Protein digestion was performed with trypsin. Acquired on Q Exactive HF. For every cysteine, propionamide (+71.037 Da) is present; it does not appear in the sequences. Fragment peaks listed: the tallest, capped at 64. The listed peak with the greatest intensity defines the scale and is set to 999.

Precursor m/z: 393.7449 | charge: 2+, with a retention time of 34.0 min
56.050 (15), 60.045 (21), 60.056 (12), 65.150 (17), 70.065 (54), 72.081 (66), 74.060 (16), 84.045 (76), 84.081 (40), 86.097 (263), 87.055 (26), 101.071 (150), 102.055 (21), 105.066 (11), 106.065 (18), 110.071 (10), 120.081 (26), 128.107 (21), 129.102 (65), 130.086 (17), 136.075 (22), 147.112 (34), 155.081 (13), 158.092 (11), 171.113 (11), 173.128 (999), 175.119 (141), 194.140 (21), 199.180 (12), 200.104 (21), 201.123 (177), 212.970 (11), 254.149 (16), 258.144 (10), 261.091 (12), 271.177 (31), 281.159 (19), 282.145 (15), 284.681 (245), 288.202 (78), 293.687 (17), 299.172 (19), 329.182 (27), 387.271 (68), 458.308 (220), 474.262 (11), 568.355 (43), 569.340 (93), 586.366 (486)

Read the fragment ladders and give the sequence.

At charge 2+, a precursor m/z of 393.7449 gives a neutral mass of 785.475 Da.

From the C-terminus, the y series, with water plus one proton (19.018) as its origin:
y1 175.119: +156.101 = R
y2 288.202: +113.083 = L/I
y3 387.271: +99.069 = V
y4 458.308: +71.037 = A
y5 586.366: +128.058 = Q
Beyond the last y ion, up to the whole peptide (MH+): 200.12 = perhaps L/I + S, or T + V (order unknown)

The b ladder begins at 1.007 (a proton) and is read from the N-terminus:
b2 201.123: +200.116 = perhaps L/I + S, or T + V (order unknown)
b3 329.182: +128.059 = Q

That gives <200.116>QAVLR; these steps do not settle the rest. Leu and Ile weigh the same, so both are written L.

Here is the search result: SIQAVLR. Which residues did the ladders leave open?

200.116 Da is SI, whose residues add up to 200.116.
Total: 785.476 Da calculated, 785.475 Da from the precursor.

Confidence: 99%
Marked peaks:
y1	175.12
y2	288.20
y3	387.27
y4	458.31
y5	586.37
y5^2+	293.69
b2	201.12
b3	329.18
y1-NH3	158.09
y2-NH3	271.18
y5-NH3	569.34
a1	60.05
a2	173.13
internal AV	171.11
internal QA	200.10
internal QAV	299.17
imm. V	72.08
imm. Q-NH3	84.05
imm. L/I	86.10
imm. Q	101.07